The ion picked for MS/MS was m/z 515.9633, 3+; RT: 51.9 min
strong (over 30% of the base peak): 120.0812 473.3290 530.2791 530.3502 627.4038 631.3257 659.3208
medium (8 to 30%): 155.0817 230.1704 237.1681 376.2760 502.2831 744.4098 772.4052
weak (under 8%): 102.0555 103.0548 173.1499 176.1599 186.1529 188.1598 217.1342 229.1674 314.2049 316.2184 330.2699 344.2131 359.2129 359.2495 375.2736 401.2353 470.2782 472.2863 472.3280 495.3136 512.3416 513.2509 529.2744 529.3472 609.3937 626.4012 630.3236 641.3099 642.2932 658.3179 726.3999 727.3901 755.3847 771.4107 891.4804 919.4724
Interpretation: [TMT6plex]-NGEEIFPGPK[TMT6plex] (0.99)
Precursor mass error: +4.9 ppm
Matched intensity: 93%
Backbone bonds with an ion: 9 of 9
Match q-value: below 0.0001
Protein: Myosin-binding protein C, slow-type (Mybpc1, A0A571BEN1)
Measured neutral mass: 1544.868 Da
Residues the ladder does not order: none
Marked peaks:
imm(E): 102.0555
imm(F): 120.0812
int PG: 155.0817
intact tag: 230.1704
y(2)^2: 237.1681
y(4)^2: 314.2049
a(1): 316.2184
b(1): 344.2131
y(1)-17: 359.2495
y(1): 376.2760
b(2): 401.2353
y(2): 473.3290
a(3): 502.2831
y(3)-18: 512.3416
b(3)-17: 513.2509
b(3): 530.2791
y(3): 530.3502
y(4)-18: 609.3937
y(4): 627.4038
a(4): 631.3257
b(4)-18: 641.3099
b(4)-17: 642.2932
b(4): 659.3208
a(5): 744.4098
b(5)-17: 755.3847
b(5): 772.4052
a(6): 891.4804
b(6): 919.4724

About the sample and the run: The sample was sourced from Mus musculus. Experimental condition: material: skeletal muscle. Peptides were produced with trypsin as the protease. Note that the instrument was Q Exactive HF.